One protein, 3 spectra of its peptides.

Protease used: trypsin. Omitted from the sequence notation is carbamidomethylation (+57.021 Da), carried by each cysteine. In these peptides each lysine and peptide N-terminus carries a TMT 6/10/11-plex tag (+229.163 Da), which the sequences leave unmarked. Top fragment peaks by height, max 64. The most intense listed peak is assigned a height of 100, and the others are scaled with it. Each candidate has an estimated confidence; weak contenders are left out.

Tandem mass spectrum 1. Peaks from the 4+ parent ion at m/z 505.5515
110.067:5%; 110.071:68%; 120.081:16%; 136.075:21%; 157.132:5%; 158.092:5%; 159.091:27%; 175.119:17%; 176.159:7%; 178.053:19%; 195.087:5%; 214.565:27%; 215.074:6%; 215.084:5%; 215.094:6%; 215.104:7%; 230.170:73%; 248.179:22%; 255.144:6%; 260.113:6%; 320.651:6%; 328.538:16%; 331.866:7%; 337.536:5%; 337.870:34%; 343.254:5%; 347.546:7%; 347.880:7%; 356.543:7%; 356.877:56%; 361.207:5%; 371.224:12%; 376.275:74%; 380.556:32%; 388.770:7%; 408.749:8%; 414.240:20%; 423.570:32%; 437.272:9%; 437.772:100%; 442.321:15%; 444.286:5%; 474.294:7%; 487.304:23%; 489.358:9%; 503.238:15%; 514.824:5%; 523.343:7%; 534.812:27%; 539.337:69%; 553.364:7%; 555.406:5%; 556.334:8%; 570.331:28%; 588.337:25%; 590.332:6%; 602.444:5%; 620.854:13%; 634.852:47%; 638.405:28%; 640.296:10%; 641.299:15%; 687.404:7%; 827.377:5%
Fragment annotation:
376.275 → y1 +K
539.337 → y2 +Y
638.405 → y3 +V
437.772 → b4²⁺
337.870 → b5³⁺ +H
534.812 → b6²⁺ +G
356.877 → b6³⁺
570.331 → b7²⁺ +A
380.556 → b7³⁺
634.852 → b8²⁺ +E
423.570 → b8³⁺
195.087 → int(HG)
110.071 → H immonium
136.075 → Y immonium
230.170 → tag ion
Potential peptides:
* AKTDHGAEIVYK, probability 0.99

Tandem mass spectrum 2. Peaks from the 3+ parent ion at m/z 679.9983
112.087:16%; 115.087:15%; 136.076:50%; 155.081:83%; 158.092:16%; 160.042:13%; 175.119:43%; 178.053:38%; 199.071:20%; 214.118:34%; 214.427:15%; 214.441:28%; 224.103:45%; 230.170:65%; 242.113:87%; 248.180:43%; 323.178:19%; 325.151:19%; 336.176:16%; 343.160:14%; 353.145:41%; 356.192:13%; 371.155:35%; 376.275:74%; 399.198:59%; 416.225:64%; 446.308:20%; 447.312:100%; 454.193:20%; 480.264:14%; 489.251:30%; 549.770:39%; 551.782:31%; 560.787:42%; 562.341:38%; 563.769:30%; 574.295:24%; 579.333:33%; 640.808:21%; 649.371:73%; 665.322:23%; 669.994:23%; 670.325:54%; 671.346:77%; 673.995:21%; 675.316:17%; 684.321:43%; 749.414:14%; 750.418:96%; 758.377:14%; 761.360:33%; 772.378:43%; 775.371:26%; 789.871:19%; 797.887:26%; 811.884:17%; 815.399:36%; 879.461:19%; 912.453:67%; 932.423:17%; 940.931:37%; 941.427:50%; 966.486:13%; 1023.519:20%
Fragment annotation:
175.119 → y1 +R
416.225 → y4 +PGS
574.295 → y6 +GT
671.346 → y7 +P
336.176 → y7²⁺
758.377 → y8 +S
815.399 → y9 +G
912.453 → y10 +P
775.371 → y16²⁺
489.251 → b3 +SGD
323.178 → b4²⁺ +R
563.769 → b9²⁺
640.808 → b11²⁺ +PG
684.321 → b12²⁺ +S
761.360 → b14²⁺ +PG
811.884 → b15²⁺ +T
158.092 → y1-NH3
399.198 → y4-NH3
772.378 → b6-NH3
675.316 → b12-H2O²⁺
673.995 → parent-H2O³⁺
224.103 → int(SPG-H2O)
242.113 → int(SPG)
343.160 → int(SPGT)
112.087 → R-NH3 immonium
136.076 → Y immonium
230.170 → tag ion
Potential peptides:
* SGDRSGYSSPGSPGTPGSR, probability 0.99

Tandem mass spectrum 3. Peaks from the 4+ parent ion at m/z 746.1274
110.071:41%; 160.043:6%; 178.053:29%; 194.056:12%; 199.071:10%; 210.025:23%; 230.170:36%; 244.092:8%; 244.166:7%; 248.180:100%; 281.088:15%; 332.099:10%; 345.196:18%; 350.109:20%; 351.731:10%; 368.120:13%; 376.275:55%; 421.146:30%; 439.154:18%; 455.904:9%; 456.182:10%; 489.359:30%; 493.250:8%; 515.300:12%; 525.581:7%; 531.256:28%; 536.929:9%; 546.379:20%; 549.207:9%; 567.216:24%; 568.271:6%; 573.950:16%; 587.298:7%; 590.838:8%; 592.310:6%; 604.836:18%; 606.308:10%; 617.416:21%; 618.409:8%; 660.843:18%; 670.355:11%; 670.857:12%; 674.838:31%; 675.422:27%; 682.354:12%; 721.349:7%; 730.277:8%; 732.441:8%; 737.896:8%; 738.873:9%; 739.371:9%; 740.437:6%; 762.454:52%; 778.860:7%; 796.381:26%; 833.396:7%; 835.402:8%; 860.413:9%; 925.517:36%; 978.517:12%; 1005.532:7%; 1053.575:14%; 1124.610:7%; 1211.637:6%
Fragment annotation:
376.275 → y1 +K
489.359 → y2 +L
546.379 → y3 +G
617.416 → y4 +A
732.441 → y5 +D
1005.532 → y8 +GDT
351.731 → b2²⁺ +KD
604.836 → b7²⁺
670.355 → b8²⁺ +M
573.950 → b11³⁺ +HQD
244.092 → int(DAG)
110.071 → H immonium
230.170 → tag ion
670.857 → b8²⁺ M+1
Potential peptides:
* KDQGGYTMHQDQEGDTDAGLK, probability 0.98

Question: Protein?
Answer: Microtubule-associated protein tau (MAPT, P10636).

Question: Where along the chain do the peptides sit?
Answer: KDQGGYTMHQDQEGDTDAGLK (24-44), SGDRSGYSSPGSPGTPGSR (508-526), AKTDHGAEIVYK (701-712).

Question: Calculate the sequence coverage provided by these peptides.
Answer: The coverage comes to 52 of 758 residues, or 7%.